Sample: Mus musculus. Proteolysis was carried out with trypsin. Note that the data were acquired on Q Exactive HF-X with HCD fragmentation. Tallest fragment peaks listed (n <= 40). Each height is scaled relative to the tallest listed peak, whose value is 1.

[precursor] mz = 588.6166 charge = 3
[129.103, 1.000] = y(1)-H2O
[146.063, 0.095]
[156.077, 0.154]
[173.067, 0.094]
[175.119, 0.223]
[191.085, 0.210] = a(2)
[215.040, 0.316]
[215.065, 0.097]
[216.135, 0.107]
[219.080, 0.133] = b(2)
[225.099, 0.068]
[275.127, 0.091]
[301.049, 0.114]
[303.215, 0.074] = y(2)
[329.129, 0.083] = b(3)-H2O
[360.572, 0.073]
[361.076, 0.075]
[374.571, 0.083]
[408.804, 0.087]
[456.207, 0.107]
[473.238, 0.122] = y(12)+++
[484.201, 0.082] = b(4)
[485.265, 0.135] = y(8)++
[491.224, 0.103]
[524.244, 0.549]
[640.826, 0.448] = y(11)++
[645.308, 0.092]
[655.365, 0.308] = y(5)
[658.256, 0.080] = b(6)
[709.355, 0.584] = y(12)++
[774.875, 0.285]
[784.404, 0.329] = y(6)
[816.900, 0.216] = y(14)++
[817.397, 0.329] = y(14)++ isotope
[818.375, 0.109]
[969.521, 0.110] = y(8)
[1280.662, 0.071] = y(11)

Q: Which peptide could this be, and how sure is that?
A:
  MSQHSSHGKEQSHRK (prob. 99%)